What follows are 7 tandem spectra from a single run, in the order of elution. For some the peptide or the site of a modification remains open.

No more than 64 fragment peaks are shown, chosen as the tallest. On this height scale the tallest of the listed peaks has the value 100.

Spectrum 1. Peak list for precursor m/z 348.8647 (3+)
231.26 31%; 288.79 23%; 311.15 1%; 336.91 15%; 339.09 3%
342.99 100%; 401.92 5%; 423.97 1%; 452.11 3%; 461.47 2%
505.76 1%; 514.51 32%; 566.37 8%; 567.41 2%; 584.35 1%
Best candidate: QNILDTGKR
Estimated probability: 0.90
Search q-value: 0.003
Observed mass: 1043.572 Da
Order taken from the database: Q1-N2, T6-R9
Fragment ions: 461.47 (y4), 231.26 (y4²⁺), 288.79 (y5²⁺), 401.92 (y7²⁺), 584.35 (b5), 339.09 (b3-NH3), 566.37 (b5-H2O), 567.41 (b5-H2O+i)

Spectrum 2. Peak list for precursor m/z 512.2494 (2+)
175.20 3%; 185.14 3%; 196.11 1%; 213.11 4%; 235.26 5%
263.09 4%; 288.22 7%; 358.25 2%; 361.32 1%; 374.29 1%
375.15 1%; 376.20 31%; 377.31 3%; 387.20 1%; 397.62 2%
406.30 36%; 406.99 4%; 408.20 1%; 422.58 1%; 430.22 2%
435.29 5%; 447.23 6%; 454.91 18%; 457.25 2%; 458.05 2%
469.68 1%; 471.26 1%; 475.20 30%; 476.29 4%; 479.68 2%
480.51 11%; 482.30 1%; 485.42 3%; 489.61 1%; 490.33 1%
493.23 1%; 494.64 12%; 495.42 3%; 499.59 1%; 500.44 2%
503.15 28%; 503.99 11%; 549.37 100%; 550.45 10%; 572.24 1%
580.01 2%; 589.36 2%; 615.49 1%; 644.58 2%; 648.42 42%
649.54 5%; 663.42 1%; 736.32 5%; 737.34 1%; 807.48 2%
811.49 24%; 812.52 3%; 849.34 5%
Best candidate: DPYVNM(ox)LR
Estimated probability: 0.98
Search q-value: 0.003
Observed mass: 1022.484 Da
Order taken from the database: none
Fragment ions: 175.20 (y1), 288.22 (y2), 435.29 (y3), 549.37 (y4), 648.42 (y5), 811.49 (y6), 406.30 (y6²⁺), 454.91 (y7²⁺), 213.11 (b2), 376.20 (b3), 475.20 (b4), 589.36 (b5), 736.32 (b6), 849.34 (b7), 358.25 (b3-H2O), 457.25 (b4-H2O), 185.14 (a2), 447.23 (a4), 503.15 (parent-H2O²⁺), 377.31 (b3+i), 476.29 (b4+i), 550.45 (y4+i), 649.54 (y5+i), 737.34 (b6+i), 812.52 (y6+i)

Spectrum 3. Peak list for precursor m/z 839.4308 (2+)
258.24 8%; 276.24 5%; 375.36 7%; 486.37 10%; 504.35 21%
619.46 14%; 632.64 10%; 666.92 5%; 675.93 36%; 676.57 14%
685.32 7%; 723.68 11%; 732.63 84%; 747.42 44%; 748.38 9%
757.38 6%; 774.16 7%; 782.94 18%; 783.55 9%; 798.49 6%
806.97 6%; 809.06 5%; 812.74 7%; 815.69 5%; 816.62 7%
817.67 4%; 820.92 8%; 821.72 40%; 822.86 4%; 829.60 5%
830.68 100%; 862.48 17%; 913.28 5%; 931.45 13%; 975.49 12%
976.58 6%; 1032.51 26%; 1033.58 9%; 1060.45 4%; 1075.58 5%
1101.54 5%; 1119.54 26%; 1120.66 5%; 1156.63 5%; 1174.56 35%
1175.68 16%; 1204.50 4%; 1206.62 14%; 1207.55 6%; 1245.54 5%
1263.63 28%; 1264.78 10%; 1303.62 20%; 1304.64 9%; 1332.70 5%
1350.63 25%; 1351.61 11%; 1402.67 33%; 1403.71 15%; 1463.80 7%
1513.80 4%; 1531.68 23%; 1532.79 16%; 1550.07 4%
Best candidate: ITISGSSGLDKDEVEK
Estimated probability: 0.99
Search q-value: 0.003
Observed mass: 1676.847 Da
Order taken from the database: none
Fragment ions: 276.24 (y2), 375.36 (y3), 504.35 (y4), 619.46 (y5), 747.42 (y6), 862.48 (y7), 975.49 (y8), 1032.51 (y9), 1119.54 (y10), 1206.62 (y11), 1263.63 (y12), 632.64 (y12²⁺), 1350.63 (y13), 675.93 (y13²⁺), 1463.80 (y14), 732.63 (y14²⁺), 782.94 (y15²⁺), 816.62 (b9), 931.45 (b10), 1174.56 (b12), 1303.62 (b13), 1402.67 (b14), 1531.68 (b15), 258.24 (y2-H2O), 1101.54 (y10-H2O), 1245.54 (y12-H2O), 1332.70 (y13-H2O), 666.92 (y13-H2O²⁺), 685.32 (b8-H2O), 798.49 (b9-H2O), 1156.63 (b12-H2O), 1513.80 (b15-H2O), 830.68 (parent-H2O²⁺), 748.38 (y6+i), 817.67 (b9+i), 976.58 (y8+i), 1033.58 (y9+i), 1120.66 (y10+i), 1175.68 (b12+i), 1207.55 (y11+i), 1264.78 (y12+i), 1304.64 (b13+i), 1351.61 (y13+i), 1403.71 (b14+i), 1532.79 (b15+i)

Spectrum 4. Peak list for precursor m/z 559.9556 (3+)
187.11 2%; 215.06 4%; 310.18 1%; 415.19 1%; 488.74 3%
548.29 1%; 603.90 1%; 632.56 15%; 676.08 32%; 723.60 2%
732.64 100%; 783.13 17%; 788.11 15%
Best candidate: ITISGSSGLDKDEVEK
Estimated probability: 0.90
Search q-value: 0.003
Observed mass: 1676.845 Da
Order taken from the database: G5-K16
Fragment ions: 632.56 (y12²⁺), 676.08 (y13²⁺), 732.64 (y14²⁺), 783.13 (y15²⁺), 215.06 (b2), 415.19 (b4)

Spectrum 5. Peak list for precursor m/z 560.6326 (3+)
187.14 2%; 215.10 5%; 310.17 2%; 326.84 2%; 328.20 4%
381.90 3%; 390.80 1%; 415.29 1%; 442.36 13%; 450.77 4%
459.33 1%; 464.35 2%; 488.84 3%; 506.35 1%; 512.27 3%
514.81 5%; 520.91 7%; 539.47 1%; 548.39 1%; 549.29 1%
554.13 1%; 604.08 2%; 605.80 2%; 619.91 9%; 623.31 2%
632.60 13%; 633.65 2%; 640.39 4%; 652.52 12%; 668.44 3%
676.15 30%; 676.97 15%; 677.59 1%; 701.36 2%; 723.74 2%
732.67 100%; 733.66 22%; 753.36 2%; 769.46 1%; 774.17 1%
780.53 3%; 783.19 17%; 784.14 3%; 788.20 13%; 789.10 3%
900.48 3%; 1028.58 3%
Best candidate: unknown
Observed mass: 1678.876 Da

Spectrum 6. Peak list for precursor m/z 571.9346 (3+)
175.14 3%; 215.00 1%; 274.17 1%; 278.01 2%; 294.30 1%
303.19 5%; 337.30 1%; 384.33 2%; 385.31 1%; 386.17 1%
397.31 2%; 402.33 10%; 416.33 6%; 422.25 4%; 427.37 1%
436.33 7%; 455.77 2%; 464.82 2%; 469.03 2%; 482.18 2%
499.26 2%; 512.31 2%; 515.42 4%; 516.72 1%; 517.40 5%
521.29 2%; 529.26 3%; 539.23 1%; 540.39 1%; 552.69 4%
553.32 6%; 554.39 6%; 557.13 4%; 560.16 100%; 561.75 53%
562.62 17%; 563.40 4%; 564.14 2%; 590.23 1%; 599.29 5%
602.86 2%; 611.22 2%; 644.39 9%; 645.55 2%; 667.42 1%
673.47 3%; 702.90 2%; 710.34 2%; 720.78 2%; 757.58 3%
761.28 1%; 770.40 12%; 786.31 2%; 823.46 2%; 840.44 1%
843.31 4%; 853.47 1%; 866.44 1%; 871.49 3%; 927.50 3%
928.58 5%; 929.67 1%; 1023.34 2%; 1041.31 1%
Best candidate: QYAEM(ox)FGPTVGDQVR
Estimated probability: 0.95
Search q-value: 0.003
Observed mass: 1712.782 Da
Order taken from the database: Q1-F6, P8-T9, V10-G11, Q13-V14
Fragment ions: 175.14 (y1), 402.33 (y3), 517.40 (y4), 673.47 (y6), 871.49 (y8), 436.33 (y8²⁺), 928.58 (y9), 843.31 (b7), 422.25 (b7²⁺), 521.29 (b9²⁺), 599.29 (b11²⁺), 770.40 (b14²⁺), 384.33 (y3-H2O), 499.26 (y4-H2O), 455.77 (y9-H2O²⁺), 512.31 (b9-H2O²⁺), 561.75 (b10-H2O²⁺), 929.67 (y9+i)

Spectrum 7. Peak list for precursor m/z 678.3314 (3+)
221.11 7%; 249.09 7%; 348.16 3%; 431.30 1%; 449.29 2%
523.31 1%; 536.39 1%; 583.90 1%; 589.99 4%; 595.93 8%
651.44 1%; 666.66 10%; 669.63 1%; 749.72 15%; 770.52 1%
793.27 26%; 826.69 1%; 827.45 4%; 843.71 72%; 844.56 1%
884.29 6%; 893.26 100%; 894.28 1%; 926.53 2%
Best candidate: TFVTSPMQESVADWHGLK
Estimated probability: 0.90
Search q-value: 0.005
Observed mass: 2031.972 Da
Order taken from the database: T1-F2, P6-K18
Fragment ions: 749.72 (y13²⁺), 793.27 (y14²⁺), 843.71 (y15²⁺), 893.26 (y16²⁺), 249.09 (b2), 348.16 (b3), 449.29 (b4), 221.11 (a2)

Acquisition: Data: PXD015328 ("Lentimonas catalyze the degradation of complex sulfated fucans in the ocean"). The sample: organism: Lentimonas sp; material: cells; extract: soluble proteins, in-gel tryptic digest. Proteins were proteolysed with trypsin. The fragmentation method was CID, and the measurements were made on LTQ Orbitrap. The fragment scans are low resolution (about ±0.5 m/z).